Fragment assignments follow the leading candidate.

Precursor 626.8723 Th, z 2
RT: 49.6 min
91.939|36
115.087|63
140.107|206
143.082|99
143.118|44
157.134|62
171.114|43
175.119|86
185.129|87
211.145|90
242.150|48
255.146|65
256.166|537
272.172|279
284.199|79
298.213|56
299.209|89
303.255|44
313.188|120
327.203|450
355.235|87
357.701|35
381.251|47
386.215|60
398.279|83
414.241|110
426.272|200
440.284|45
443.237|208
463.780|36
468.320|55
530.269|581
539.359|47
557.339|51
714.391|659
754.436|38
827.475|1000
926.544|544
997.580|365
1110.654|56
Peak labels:
m/z 175.119: y1 +R
m/z 272.172: y2 +P
m/z 386.215: y3 +N
m/z 443.237: y4 +G
m/z 530.269: y5 +S
m/z 714.391: y6 +K[Propionyl]
m/z 357.701: y6(2+)
m/z 827.475: y7 +L
m/z 414.241: y7(2+)
m/z 926.544: y8 +V
m/z 463.780: y8(2+)
m/z 997.580: y9 +A
m/z 143.082: b2 +AA
m/z 256.166: b3 +L
m/z 327.203: b4 +A
m/z 426.272: b5 +V
m/z 539.359: b6 +L
m/z 255.146: y2-NH3
m/z 115.087: a2
m/z 299.209: a4
m/z 398.279: a5
m/z 143.118: internal-AV-CO
m/z 157.134: internal-AL-CO
m/z 171.114: internal-AV
m/z 185.129: internal-AL
m/z 284.199: internal-LAV
m/z 298.213: internal-LK[Propionyl]
m/z 355.235: internal-ALAV
m/z 468.320: internal-AVLK[Propionyl]
Likeliest peptide: AALAVLK[Propionyl]SGNPR - good
Elemental formula: C55H97N17O16 | Precursor error: +0.1 ppm | Share of listed intensity explained: 89% | Bonds covered: 10 of 11 | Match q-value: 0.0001 | Measured neutral mass: 1251.730 Da

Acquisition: The sample under study is from Homo sapiens. The sample: strain: U2OS; material: cells (histone gel bands from total extract). Cleavage enzyme: trypsin. MS instrument: Q Exactive HF | fragmentation: HCD.